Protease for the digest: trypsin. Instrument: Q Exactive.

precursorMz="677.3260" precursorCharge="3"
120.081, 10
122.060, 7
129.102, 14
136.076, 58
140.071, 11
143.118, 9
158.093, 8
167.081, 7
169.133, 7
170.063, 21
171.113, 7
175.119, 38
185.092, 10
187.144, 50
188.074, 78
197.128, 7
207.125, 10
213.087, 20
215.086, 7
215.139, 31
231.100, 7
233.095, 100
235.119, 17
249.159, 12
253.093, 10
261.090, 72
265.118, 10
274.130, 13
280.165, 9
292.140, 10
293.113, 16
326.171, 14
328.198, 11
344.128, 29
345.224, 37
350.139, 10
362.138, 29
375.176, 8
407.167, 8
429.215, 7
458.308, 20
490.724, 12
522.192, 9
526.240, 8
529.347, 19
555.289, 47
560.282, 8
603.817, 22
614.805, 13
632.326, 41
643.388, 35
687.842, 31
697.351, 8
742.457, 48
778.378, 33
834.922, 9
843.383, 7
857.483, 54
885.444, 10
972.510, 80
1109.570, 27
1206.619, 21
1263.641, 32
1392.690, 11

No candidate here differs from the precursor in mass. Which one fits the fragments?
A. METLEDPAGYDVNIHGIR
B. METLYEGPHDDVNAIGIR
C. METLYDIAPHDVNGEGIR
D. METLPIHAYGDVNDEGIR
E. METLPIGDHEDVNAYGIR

Option B, METLYEGPHDDVNAIGIR.

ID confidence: confident
Fragment assignments: {"136.08": "immonium Y", "143.12": "int(IG-28)", "158.09": "y1-17", "171.11": "int(IG)", "175.12": "y1", "187.14": "int(TL-28)", "197.13": "int(TL-18)", "207.13": "int(PH-28)", "213.09": "int(ET-18)", "215.14": "int(TL)", "231.10": "int(ET)", "233.10": "a2", "235.12": "int(PH)", "253.09": "int(HD)", "261.09": "b2", "265.12": "int(YE-28)", "292.14": "int(GPH)", "293.11": "int(YE)", "328.20": "y3-17", "344.13": "b3-18", "345.22": "y3", "362.14": "b3", "407.17": "int(GPHD)", "458.31": "y4", "529.35": "y5", "555.29": "y10(2+)", "603.82": "y11(2+)", "632.33": "y12(2+)", "643.39": "y6", "687.84": "y13-18(2+)", "742.46": "y7", "778.38": "y14(2+)", "834.92": "y15(2+)", "843.38": "b15(2+)", "857.48": "y8", "885.44": "y16(2+)", "972.51": "y9", "1109.57": "y10", "1206.62": "y11", "1263.64": "y12", "1392.69": "y13"}